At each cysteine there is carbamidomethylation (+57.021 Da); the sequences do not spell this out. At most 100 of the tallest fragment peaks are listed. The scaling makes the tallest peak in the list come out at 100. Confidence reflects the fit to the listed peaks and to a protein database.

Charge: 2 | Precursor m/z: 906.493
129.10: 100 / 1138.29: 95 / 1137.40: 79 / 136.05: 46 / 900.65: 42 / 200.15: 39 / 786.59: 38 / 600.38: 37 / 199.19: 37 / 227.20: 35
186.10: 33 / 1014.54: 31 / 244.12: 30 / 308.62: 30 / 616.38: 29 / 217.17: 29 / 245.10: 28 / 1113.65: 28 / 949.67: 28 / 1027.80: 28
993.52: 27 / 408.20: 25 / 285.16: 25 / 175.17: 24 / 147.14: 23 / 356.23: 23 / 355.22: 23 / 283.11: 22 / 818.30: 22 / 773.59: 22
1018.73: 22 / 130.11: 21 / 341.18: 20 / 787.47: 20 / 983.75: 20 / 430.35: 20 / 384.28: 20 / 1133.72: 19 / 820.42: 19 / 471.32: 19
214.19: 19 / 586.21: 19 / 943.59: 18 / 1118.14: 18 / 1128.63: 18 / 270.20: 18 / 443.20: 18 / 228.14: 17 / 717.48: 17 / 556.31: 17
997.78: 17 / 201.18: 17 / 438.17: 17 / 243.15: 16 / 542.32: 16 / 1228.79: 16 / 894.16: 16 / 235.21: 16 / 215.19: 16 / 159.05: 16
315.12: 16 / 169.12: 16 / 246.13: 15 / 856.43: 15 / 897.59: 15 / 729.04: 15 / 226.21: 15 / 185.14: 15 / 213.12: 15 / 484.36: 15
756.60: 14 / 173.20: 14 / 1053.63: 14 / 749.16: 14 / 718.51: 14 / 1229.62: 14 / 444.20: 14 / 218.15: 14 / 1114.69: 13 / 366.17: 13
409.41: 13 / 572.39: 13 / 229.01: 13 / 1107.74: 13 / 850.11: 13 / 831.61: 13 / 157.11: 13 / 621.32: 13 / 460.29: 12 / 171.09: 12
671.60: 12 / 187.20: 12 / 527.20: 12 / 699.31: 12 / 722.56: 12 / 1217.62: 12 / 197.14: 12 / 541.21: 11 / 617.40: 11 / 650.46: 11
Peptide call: LLEDLDVLDWPEKVK
Probability: 99%
Bond coverage: 10 of 14 | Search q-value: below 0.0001 | Taxon: Mycolicibacterium smegmatis | Neutral mass: 1810.971 Da | Residues whose order the peaks leave open: L8-D9, P11-V14
Peak annotations:
147.14  y1
600.38  y5
786.59  y6
1014.54  y8
1113.65  y9
1228.79  y10
729.04  y12++
850.11  y14++
227.20  b2
356.23  b3
471.32  b4
699.31  b6
129.10  y1-H2O
199.19  a2
556.31  a5
897.59  parent-H2O++
159.05  imm(W)
787.47  y6 M+1
1114.69  y9 M+1
1229.62  y10 M+1

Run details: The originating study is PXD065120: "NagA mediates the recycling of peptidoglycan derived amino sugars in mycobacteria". Species of origin: Mycolicibacterium smegmatis. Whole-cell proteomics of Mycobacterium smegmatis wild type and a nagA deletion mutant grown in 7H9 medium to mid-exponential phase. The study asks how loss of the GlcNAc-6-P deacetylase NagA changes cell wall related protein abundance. Protein digestion was performed with trypsin. These spectra were measured on Orbitrap Fusion. Fragment tolerance: 0.5 m/z.